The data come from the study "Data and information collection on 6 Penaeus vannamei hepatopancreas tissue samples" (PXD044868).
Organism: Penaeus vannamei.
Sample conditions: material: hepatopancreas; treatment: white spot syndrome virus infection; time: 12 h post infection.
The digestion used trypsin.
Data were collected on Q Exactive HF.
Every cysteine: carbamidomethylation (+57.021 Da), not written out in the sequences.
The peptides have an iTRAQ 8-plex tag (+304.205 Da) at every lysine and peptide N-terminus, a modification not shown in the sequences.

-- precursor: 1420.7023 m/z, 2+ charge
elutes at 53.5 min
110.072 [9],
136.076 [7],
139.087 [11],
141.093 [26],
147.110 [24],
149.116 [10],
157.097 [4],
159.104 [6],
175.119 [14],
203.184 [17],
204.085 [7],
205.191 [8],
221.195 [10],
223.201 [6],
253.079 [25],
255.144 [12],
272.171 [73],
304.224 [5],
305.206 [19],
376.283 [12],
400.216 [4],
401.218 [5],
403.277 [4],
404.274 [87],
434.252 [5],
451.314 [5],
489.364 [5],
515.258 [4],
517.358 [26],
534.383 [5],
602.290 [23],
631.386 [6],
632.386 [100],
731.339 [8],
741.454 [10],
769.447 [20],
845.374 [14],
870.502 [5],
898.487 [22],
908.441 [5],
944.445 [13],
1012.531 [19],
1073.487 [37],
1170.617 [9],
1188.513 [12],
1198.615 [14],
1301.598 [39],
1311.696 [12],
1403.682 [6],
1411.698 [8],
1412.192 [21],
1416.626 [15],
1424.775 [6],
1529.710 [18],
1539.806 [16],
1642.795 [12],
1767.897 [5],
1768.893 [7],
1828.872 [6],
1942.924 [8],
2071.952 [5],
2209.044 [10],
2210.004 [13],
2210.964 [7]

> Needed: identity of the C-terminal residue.
Arginine, i.e. R.

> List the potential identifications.
VLDHENWILDLDEVNESNEPR
Confidence: 99%

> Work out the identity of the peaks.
{"110.07": "imm H", "175.12": "y1", "255.14": "y2-NH3", "272.17": "y2", "376.28": "a1", "401.22": "y3", "404.27": "b1", "489.36": "a2", "515.26": "y4", "517.36": "b2", "602.29": "y5", "632.39": "b3", "731.34": "y6", "741.45": "a4", "769.45": "b4", "845.37": "y7", "870.50": "a5", "898.49": "b5", "944.45": "y8", "1012.53": "b6", "1073.49": "y9", "1170.62": "a7", "1188.51": "y10", "1198.62": "b7", "1301.60": "y11", "1311.70": "b8", "1411.70": "prec-H2O++", "1412.19": "prec-NH3++", "1416.63": "y12", "1424.78": "b9", "1529.71": "y13", "1539.81": "b10", "1642.80": "y14", "1767.90": "b12", "1768.89": "b12 13C", "1828.87": "y15", "1942.92": "y16", "2071.95": "y17", "2209.04": "y18"}

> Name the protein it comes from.
Sphingomyelin phosphodiesterase (C7M84_008784, A0A3R7PP68), residues 358 to 378.

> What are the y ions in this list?
y1, y2, y3, y4, y5, y6, y7, y8, y9, y10, y11, y12, y13, y14, y15, y16, y17 and y18.